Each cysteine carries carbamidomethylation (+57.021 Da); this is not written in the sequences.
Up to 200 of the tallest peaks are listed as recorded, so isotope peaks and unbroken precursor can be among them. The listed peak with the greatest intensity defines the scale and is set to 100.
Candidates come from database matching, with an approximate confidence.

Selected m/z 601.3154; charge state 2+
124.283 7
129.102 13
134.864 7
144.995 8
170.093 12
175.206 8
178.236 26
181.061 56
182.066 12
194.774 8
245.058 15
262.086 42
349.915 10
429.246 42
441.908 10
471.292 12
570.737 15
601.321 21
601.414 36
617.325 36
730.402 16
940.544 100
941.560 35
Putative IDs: {"NM(ox)PLITSPANK": 0.90}
PTMs: oxidation on M2
Theoretical neutral mass: 1200.6173 Da
Precursor mass error: -0.8 ppm
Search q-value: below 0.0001
What each peak is: {"129.10": "y1-H2O", "245.06": "b2-NH3", "262.09": "b2", "429.25": "y4", "617.33": "y6", "730.40": "y7", "940.54": "y9"}

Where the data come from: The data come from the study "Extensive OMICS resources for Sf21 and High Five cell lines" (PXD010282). Species listed for the study: Spodoptera frugiperda and Trichoplusia ni. Sample conditions: strain: High Five; material: cells; extract: tryptic peptides, high pH reversed-phase prefractionated; method: MaxQuant Andromeda peak list, HCD FTMS. enzyme=trypsin. Fragment m/z values are singly charged equivalents where a charge could be assigned, and as recorded otherwise.